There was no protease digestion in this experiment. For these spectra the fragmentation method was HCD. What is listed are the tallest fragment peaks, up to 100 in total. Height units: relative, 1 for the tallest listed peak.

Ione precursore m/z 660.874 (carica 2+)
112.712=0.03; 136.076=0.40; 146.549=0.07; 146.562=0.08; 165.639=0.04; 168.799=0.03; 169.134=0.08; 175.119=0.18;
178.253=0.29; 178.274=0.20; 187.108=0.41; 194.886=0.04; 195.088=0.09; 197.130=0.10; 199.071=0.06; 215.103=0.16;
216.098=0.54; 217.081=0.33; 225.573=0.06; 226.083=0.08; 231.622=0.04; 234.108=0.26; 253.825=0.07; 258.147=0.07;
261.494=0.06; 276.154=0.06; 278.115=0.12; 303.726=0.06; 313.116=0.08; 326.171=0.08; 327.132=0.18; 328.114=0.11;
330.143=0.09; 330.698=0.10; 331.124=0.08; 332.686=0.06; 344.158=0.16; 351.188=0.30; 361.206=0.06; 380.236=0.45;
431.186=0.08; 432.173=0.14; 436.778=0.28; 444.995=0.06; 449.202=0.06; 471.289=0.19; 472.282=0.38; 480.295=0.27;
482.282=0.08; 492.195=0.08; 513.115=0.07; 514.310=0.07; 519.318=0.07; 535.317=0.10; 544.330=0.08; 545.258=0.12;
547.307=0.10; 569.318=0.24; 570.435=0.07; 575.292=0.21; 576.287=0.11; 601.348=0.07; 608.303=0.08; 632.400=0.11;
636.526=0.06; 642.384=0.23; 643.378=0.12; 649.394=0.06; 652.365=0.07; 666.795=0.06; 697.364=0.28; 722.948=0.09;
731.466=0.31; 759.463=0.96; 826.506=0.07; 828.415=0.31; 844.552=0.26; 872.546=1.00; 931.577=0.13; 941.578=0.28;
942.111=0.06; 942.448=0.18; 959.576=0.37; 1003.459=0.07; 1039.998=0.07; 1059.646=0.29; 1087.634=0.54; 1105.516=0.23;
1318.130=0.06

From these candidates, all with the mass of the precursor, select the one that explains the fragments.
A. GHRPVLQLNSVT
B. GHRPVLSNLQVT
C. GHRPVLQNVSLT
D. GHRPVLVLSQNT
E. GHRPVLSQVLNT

D
Count the b and y ions that match: 5 for A, 5 for B, 5 for C, 15 for D and 8 for E.

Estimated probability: 0.99
Peak annotations:
y2 234.108
y4 449.202
b2 195.088
b3 351.188
b5 547.307
b6(2+) 330.698
b7 759.463
b7(2+) 380.236
b8 872.546
b8(2+) 436.778
b9 959.576
b9(2+) 480.295
b10 1087.634
b10(2+) 544.330
b11(2+) 601.348
y2-H2O 216.098
y2-NH3 217.081
y3-H2O 344.158
y4-H2O 431.186
y4-NH3 432.173
y5-NH3 545.258
b6-H2O 642.384
b6-NH3 643.378
b9-H2O 941.578
b9-H2O(2+) 471.289
b10-H2O(2+) 535.317
a5 519.318
a7 731.466
a8 844.552
a10 1059.646
precursor-NH3(2+) 652.365
int PV-CO 169.134
int PV 197.130
int SQN 330.143